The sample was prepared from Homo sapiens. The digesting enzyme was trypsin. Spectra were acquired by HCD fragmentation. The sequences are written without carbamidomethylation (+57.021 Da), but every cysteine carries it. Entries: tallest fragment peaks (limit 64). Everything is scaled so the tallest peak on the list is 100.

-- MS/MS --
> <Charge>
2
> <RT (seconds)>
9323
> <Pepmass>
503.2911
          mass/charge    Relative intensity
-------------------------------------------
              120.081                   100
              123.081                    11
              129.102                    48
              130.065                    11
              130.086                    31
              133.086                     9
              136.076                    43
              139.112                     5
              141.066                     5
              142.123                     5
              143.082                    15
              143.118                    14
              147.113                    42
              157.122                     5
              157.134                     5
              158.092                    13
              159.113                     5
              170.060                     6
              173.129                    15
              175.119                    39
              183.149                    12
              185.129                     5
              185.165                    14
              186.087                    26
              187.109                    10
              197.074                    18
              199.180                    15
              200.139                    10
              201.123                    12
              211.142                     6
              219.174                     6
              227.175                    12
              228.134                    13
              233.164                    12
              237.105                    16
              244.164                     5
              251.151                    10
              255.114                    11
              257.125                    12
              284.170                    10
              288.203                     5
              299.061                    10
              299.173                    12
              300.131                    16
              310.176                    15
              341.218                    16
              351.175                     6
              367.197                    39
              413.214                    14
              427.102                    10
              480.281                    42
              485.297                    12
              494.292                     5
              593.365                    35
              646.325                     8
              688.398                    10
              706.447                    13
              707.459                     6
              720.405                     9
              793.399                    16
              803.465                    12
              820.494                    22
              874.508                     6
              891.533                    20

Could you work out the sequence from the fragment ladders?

The precursor has m/z 503.2911 and charge 2+, which gives a neutral mass of 1004.568 Da.

Here is the y series, read from the C-terminus and starting from water plus a proton (19.018):
y1 147.113: +128.095 = K
y2 310.176: +163.063 = Y
y3 367.197: +57.021 = G
y4 480.281: +113.084 = L/I
y5 593.365: +113.084 = L/I
y6 706.447: +113.082 = L/I
y7 820.494: +114.047 = N
y8 891.533: +71.039 = A
Difference between MH+ and the last y ion: 114.04 = tentatively N, or G + G

b ladder (N-terminus first), start = proton (1.007):
b2 186.087: +185.080 = a gap that fits A + N, or G + Q (order open)
b3 300.131: +114.044 = N
b4 413.214: +113.083 = L/I

So far the sequence reads [114.04]ANLLLGYK, with masses in place of the unread parts. L = Leu or Ile.

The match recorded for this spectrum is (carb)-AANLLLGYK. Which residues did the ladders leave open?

Gap 114.04 -> (carb)-A (114.043)
Whole peptide: calculated 1004.565 Da, measured 1004.568.

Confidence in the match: fairly high, 90%
Labelled peaks: y(1)-H2O = 129.102, y(1)-NH3 = 130.086, imm(Y) = 136.076, y(1) = 147.113, a(2) = 158.092, b(2) = 186.087, internal-ANL = 299.173, b(3) = 300.131, y(2) = 310.176, internal-NLL = 341.218, y(3) = 367.197, b(4) = 413.214, y(4) = 480.281, y(5) = 593.365, y(6) = 706.447, y(7)-NH3 = 803.465, y(7) = 820.494, y(8)-NH3 = 874.508, y(8) = 891.533